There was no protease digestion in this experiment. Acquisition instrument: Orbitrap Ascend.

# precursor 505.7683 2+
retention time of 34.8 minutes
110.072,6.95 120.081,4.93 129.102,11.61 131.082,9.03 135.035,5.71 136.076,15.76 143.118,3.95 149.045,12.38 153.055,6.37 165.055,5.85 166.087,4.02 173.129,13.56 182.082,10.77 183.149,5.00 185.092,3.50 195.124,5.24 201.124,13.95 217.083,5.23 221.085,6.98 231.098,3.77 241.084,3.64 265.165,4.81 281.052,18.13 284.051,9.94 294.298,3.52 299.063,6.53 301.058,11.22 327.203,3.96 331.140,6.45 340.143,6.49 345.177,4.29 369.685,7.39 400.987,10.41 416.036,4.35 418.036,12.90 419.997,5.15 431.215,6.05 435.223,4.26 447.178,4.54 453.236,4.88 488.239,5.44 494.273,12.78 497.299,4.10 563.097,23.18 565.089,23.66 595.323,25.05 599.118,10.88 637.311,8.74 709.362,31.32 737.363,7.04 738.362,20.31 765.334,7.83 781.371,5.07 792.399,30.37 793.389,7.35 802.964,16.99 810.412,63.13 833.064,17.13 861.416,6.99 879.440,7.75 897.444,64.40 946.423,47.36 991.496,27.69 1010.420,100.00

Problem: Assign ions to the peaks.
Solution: 182.08 is y1, 494.27 is y4, 595.32 is y5, 709.36 is y6, 810.41 is y7, 897.44 is y8, 201.12 is b2, 792.40 is y7-H2O, 793.39 is y7-NH3, 879.44 is y8-H2O, 173.13 is a2, 136.08 is Y immonium

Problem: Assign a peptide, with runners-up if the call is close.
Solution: ISTNTGRVY
P(correct): 99%